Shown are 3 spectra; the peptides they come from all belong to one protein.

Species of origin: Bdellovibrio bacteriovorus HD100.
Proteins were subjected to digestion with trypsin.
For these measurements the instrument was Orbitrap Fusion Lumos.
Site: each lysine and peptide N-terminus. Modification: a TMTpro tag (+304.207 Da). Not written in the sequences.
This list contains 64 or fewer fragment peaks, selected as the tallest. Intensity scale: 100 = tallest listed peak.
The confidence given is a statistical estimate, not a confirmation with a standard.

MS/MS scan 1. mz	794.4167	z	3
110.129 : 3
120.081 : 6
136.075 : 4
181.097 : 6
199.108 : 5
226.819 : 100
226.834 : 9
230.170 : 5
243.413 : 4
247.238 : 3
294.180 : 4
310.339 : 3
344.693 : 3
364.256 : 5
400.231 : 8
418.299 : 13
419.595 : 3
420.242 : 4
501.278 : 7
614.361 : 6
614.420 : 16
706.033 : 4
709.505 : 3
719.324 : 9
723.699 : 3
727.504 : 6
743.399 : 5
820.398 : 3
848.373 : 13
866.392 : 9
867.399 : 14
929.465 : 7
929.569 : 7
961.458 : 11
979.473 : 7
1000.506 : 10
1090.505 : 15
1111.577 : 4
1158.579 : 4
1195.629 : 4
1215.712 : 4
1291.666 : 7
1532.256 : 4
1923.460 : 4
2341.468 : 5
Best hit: LPVLSDFM(ox)SAAGEEITPGAR
Certainty: firm, 99%
Ion assignments:
* 614.420 = b3
* 418.299 = b1
* 1000.506 = y10
* 400.231 = y4
* 929.569 = b6
* 929.465 = y9
* 501.278 = y5
* 727.504 = b4
* 614.361 = y6
* 120.081 = immonium F
* 743.399 = y7
* 1158.579 = y12

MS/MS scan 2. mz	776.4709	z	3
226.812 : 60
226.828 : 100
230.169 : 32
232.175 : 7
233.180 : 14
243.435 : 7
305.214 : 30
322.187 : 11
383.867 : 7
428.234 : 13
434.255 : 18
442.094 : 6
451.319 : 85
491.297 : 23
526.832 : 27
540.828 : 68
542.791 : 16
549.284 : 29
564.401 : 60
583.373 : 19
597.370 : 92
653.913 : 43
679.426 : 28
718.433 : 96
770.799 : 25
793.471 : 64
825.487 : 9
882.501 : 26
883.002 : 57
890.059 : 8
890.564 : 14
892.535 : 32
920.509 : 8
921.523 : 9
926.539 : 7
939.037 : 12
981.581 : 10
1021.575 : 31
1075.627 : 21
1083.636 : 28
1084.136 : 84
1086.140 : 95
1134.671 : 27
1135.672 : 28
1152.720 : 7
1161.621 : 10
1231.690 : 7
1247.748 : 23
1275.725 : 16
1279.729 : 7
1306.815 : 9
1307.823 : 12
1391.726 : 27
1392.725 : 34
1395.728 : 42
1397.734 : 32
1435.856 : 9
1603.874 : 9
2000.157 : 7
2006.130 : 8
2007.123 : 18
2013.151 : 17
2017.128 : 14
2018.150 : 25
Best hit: EDKVILEVNDLK
Certainty: firm, 99%
Ion assignments:
* 718.433 = b7^2+
* 597.370 = b5^2+
* 451.319 = y1
* 540.828 = b4^2+
* 793.471 = y4
* 564.401 = y2
* 653.913 = b6^2+
* 892.535 = y5
* 1021.575 = y6
* 305.214 = cleaved tag
* 549.284 = b2
* 679.426 = y3
* 1135.672 = y7 iso1
* 1134.671 = y7
* 882.501 = b10^2+
* 770.799 = prec-NH3^3+
* 491.297 = b3^2+
* 1247.748 = y8
* 434.255 = b1
* 890.564 = y10^2+ iso1
* 939.037 = b11^2+
* 1307.823 = b6 iso1
* 981.581 = b3
* 1435.856 = b7
* 1306.815 = b6
* 890.059 = y10^2+

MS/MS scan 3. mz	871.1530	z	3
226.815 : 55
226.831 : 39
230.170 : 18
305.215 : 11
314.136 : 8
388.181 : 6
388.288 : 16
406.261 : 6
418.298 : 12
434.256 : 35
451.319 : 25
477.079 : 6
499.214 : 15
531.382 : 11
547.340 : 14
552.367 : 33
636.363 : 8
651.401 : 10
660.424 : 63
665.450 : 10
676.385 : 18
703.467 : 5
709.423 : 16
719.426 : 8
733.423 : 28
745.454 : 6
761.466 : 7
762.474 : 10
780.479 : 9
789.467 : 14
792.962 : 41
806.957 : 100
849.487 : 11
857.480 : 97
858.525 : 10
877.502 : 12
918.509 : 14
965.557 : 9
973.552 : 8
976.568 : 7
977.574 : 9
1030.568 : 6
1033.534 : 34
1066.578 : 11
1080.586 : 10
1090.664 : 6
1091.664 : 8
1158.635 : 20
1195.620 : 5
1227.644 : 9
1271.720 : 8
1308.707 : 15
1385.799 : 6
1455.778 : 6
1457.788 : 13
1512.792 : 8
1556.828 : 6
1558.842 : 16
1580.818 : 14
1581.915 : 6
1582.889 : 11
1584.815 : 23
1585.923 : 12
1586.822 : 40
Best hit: LIEPTDGQIIFDGQDITK
Certainty: firm, 99%
Ion assignments:
* 660.424 = b3
* 552.367 = y2
* 451.319 = y1
* 1158.635 = b8
* 499.214 = PTDGQ internal
* 418.298 = b1
* 531.382 = b2
* 305.215 = cleaved tag
* 1080.586 = y7
* 665.450 = y3
* 762.474 = y4-H2O
* 858.525 = b5
* 780.479 = y4
* 965.557 = y6
* 1227.644 = y8
* 973.552 = b6
* 1271.720 = b9
* 314.136 = PTD internal
* 1030.568 = b7

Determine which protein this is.
ABC-type dipeptide transport system, ATPase component (dppD, Q6MNM5).

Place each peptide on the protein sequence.
LPVLSDFMSAAGEEITPGAR (270-289), EDKVILEVNDLK (300-311), LIEPTDGQIIFDGQDITK (364-381).

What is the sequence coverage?
50 out of 569 residues (9%).